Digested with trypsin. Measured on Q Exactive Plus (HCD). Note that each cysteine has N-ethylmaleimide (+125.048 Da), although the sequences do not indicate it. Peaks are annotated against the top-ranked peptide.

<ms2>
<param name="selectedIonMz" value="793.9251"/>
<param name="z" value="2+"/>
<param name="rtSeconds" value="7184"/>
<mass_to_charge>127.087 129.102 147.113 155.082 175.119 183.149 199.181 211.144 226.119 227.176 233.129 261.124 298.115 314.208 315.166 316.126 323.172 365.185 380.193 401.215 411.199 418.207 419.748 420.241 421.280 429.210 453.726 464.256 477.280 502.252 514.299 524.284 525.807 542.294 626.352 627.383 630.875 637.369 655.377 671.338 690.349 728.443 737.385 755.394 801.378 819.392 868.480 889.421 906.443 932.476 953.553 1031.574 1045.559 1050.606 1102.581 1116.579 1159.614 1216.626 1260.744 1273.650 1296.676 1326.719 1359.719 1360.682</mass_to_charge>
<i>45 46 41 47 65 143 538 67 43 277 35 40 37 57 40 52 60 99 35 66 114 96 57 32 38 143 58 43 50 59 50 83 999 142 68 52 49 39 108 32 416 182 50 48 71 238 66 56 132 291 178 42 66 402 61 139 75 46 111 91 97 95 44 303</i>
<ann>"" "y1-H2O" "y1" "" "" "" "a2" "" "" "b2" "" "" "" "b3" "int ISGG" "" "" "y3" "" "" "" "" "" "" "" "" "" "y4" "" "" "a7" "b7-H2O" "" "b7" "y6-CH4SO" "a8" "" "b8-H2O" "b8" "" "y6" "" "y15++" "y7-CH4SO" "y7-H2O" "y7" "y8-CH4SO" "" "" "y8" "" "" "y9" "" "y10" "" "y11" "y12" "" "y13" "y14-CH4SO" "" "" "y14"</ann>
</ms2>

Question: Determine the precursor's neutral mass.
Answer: (m/z − 1.00728) × 2 = 1585.836 Da.

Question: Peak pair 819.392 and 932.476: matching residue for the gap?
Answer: Difference 113.084, in line with leucine or isoleucine (L/I) (residue mass 113.084).

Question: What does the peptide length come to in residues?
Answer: 16 residues in total.

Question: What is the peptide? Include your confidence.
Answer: IISGGGGLIEPEVM(ox)AK
Assignment confidence: almost certain, 99%
Probably mixed in: GPPQQQQAAPLPLPPQPAGSIKR, 3+, precursor 792.78. Ions: 155.082 [b2], 175.119 [y1], 380.193 [b4], 728.443 [y7], 906.443 [b9], 953.553 [y9], 1050.606 [y10], 1116.579 [b11], 1260.744 [y12], 1326.719 [b13]